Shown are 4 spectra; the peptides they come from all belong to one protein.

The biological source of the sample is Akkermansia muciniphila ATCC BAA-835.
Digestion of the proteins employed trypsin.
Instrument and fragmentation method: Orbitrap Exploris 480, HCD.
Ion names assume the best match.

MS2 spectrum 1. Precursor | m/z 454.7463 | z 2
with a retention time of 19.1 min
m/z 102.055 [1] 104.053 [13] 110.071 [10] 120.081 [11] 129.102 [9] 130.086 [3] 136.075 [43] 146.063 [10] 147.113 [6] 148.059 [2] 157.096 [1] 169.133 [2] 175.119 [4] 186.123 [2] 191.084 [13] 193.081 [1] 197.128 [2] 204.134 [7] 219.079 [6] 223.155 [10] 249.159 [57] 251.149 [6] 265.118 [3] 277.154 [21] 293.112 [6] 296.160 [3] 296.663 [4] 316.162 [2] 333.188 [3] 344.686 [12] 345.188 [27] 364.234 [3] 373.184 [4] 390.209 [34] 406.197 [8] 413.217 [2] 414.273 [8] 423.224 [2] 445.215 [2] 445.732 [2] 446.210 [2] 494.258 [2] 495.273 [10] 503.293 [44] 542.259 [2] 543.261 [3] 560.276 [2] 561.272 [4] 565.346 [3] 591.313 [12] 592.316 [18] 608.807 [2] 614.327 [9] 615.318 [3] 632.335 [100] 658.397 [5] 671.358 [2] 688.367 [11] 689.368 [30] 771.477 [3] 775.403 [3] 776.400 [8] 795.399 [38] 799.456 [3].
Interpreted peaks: 632.335 is y6; 249.159 is a2; 503.293 is y5; 136.075 is Imm-Y; 795.399 is y7; 390.209 is y4; 277.154 is b2; 614.327 is y6-H2O; 406.197 is b3; 293.112 is int(YE); 175.119 is y1; 373.184 is y4-NH3; 265.118 is int(YE-CO); 615.318 is b6-H2O; 333.188 is y3; 316.162 is y3-NH3; 102.055 is Imm-E
Interpretation: LYELGGTR (99%)
Probable co-eluting peptide: HILMPIGK (2+), giving 147.113 is y1; 204.134 is y2; 251.149 is b2; 364.234 is b3; 414.273 is y4; 495.273 is b4; 658.397 is y6; 771.477 is y7

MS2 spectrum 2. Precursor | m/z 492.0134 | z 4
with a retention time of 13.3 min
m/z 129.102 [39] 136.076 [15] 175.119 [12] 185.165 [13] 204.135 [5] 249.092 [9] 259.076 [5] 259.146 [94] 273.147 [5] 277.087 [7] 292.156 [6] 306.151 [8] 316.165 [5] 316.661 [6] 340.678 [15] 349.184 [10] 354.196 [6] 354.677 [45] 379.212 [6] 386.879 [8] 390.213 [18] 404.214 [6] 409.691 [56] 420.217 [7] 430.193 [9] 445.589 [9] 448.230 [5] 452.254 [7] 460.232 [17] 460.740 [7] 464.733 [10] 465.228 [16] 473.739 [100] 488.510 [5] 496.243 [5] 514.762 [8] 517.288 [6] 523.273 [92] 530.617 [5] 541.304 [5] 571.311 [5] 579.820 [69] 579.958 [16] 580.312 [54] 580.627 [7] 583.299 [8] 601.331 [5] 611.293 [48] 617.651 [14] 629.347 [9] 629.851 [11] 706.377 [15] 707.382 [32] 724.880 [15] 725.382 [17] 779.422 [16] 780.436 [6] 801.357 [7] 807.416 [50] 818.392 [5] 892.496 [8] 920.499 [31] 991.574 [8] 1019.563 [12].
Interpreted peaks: 473.739 is y8++; 259.146 is y4++; 523.273 is y9++; 579.820 is y10++; 409.691 is y7++; 807.416 is b7; 611.293 is b5; 354.677 is b6++; 920.499 is b8; 725.382 is b13++ M+1; 465.228 is b3-H2O; 779.422 is a7; 724.880 is b13++; 136.076 is Imm-Y; 175.119 is y1; 1019.563 is b9; 629.851 is y11++ M+1; 349.184 is y9+++; 464.733 is y8-H2O++; 629.347 is y11++; 430.193 is int(KGED); 991.574 is a9; 386.879 is y10+++; 514.762 is y9-NH3++; 583.299 is a5; 306.151 is b5++; 801.357 is y7-NH3; 452.254 is y12+++; 404.214 is b7++; 517.288 is y4; 316.661 is y5++; 448.230 is int(YRGA); 601.331 is y16+++; 316.165 is y8+++
Interpretation: YYRGAPVLVKGEDGRER (99%)

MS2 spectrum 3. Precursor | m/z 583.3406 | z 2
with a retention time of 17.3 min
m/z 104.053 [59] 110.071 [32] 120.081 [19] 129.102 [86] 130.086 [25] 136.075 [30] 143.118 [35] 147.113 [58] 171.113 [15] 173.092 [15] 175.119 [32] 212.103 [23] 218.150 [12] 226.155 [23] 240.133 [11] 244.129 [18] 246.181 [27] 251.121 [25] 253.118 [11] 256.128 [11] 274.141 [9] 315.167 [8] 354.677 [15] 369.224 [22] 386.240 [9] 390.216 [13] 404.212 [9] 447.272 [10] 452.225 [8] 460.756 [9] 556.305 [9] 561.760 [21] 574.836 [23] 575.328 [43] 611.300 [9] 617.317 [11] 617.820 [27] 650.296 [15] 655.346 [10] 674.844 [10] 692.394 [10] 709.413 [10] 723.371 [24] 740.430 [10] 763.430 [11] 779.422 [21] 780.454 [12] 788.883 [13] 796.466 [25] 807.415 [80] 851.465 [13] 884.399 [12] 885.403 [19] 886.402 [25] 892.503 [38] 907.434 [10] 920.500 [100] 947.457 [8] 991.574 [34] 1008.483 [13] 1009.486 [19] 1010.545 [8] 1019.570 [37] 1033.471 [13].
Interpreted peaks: 920.500 is b8; 129.102 is y1-H2O; 807.415 is b7; 147.113 is y1; 892.503 is a8; 1019.570 is b9; 991.574 is a9; 136.075 is Imm-Y; 246.181 is y2; 130.086 is y1-NH3; 779.422 is a7; 354.677 is b6++; 611.300 is b5; 404.212 is b7++; 460.756 is b8++
Interpretation: YYRGAPVLVK (98%)

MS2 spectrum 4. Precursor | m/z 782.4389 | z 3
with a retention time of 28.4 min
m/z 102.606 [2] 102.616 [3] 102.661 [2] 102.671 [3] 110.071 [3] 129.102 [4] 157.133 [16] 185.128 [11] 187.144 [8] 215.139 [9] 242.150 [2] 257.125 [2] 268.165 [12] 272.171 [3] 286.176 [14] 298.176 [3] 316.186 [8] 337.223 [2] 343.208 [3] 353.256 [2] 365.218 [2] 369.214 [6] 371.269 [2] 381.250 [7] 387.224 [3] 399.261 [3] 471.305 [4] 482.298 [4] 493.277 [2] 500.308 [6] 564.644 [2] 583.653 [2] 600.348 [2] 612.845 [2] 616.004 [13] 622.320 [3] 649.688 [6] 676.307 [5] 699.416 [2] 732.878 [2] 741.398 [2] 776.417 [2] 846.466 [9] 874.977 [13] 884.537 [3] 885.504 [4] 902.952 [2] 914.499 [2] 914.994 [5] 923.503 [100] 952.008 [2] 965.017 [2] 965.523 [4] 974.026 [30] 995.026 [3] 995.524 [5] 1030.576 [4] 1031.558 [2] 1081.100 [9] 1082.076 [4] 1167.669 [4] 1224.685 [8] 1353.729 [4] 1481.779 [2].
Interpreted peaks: 923.503 is y17++; 974.026 is y18++; 157.133 is a2; 286.176 is b3; 874.977 is y16++; 268.165 is b3-H2O; 185.128 is b2; 215.139 is int(IT); 846.466 is y15++; 1081.100 is y20++; 187.144 is int(IT-CO); 1224.685 is y11; 316.186 is int(TIT); 381.250 is b4-H2O; 500.308 is b5; 369.214 is int(ITPG); 914.994 is y17-NH3++; 1030.576 is y19++; 1353.729 is y12; 482.298 is b5-H2O; 471.305 is y4; 1167.669 is y10; 965.523 is y18-NH3++; 622.320 is int(PGPIQE); 298.176 is int(TIT-H2O); 343.208 is y3; 399.261 is b4; 272.171 is y2; 884.537 is y8; 600.348 is y5; 965.017 is y18-H2O++; 699.416 is y6; 1481.779 is y13; 741.398 is y13++; 365.218 is int(PGPI); 612.845 is y11++; 914.499 is y17-H2O++; 493.277 is int(PGPIQ); 242.150 is int(IQ); 732.878 is y13-NH3++; 371.269 is a4
Interpretation: AITITPGPIQEGPWGKVEKAPR (99%)

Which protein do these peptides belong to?
NADH-quinone oxidoreductase subunit I (nuoI, B2ULY5).

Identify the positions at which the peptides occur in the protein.
YYRGAPVLVK (70-79), YYRGAPVLVKGEDGRER (70-86), AITITPGPIQEGPWGKVEKAPR (101-122), LYELGGTR (169-176).

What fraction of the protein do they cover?
47 out of 187 residues (25%).